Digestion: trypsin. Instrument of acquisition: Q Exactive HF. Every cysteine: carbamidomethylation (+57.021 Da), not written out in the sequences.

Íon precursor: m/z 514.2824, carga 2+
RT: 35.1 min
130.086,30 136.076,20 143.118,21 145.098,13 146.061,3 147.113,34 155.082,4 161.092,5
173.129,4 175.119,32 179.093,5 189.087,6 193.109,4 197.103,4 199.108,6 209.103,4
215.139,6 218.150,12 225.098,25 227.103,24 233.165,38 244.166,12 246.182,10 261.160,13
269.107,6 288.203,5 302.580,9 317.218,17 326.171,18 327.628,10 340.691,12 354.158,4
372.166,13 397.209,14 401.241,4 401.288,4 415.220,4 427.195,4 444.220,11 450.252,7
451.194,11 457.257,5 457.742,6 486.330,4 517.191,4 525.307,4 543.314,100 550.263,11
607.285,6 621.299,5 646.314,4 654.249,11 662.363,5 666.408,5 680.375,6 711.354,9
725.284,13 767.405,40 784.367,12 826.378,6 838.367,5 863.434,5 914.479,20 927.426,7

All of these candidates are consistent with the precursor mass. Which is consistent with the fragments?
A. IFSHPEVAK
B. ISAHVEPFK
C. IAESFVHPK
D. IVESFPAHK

Option A, IFSHPEVAK. Count of matched b and y ions: 11 for A, 3 for B, 4 for C and 3 for D.

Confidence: firm, 99%
Fragment assignments:
y1-NH3 130.086
y1 147.113
int SH-CO 197.103
int PE-CO 199.108
y2 218.150
int SH 225.098
int PE 227.103
a2 233.165
b2 261.160
y3 317.218
int PEV 326.171
y6²⁺ 340.691
int FSH-H2O 354.158
int FSH 372.166
int PEVA 397.209
int SHPE 451.194
y8²⁺ 457.742
y5-H2O 525.307
y5 543.314
y6-H2O 662.363
y6 680.375
b6 711.354
y7 767.405
b8-H2O 863.434
y8 914.479